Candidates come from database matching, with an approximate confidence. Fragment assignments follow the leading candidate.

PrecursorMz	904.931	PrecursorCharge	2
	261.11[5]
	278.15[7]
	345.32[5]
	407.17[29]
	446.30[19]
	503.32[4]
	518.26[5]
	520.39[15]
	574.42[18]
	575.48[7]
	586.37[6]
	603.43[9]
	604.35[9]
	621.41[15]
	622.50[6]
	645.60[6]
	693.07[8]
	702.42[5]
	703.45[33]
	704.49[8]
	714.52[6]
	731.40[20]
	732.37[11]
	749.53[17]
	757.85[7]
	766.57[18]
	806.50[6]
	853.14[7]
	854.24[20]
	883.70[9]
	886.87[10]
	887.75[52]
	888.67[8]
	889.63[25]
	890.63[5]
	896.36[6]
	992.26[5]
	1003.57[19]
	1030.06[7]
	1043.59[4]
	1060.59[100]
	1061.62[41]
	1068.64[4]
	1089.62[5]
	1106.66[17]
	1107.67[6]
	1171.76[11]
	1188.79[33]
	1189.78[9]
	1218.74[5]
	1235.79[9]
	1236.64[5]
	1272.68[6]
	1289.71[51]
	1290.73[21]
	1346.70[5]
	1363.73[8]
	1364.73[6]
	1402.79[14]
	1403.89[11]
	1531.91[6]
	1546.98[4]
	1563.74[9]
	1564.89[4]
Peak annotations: y3 +VAR (345.32), y4 +T (446.30), y5 +Q (574.42), y6 +E (703.45), y7 +W (889.63), y8 +N (1003.57), y9 +G (1060.59), y10 +Q (1188.79), y11 +T (1289.71), y11^2 (645.60), y12 +L (1402.79), y13 +E (1531.91), y13^2 (766.57), b2 +NY (278.15), b3 +E (407.17), b4 +L (520.39), b5 +T (621.41), b6 +Q (749.53), b7 +G (806.50), b9 +NW (1106.66), b11 +EQ (1363.73), b13 +TV (1563.74), y9-NH3 (1043.59), y11-NH3 (1272.68), y12-H2O^2 (693.07), b2-NH3 (261.11), b4-NH3 (503.32), b5-H2O (603.43), b5-NH3 (604.35), b6-H2O (731.40), b9-NH3 (1089.62), b11-NH3 (1346.70), y5 M+1 (575.48), b5 M+1 (622.50), y6 M+1 (704.49), y7 M+1 (890.63), y9 M+1 (1061.62), b9 M+1 (1107.67), y10 M+1 (1189.78), y11 M+1 (1290.73), b11 M+1 (1364.73), y12 M+1 (1403.89), b13 M+1 (1564.89)
Rank 1: NYELTQGNWEQTVAR
Match confidence: firm, 99%
Could also be: none found
Mods: none | Share of listed intensity explained: 77% | Bond coverage: 12 of 14 | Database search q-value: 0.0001 | Source protein: Uncharacterized protein (Tb10.70.3940, Q38BP8) | Residues: 602-616 | Precursor neutral mass: 1807.847 Da | Order not shown by the fragments: N1-Y2, A14-R15

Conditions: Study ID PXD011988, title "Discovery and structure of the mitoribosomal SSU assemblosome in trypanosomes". Taxonomy: Trypanosoma brucei brucei TREU927. Sample details: strain: TREU927; material: affinity-purified mitoribosomal small subunit assembly intermediate. The enzyme used for digestion was trypsin. The mass spectrometer was LTQ Orbitrap Elite. The fragment scans are low resolution (about ±0.5 m/z).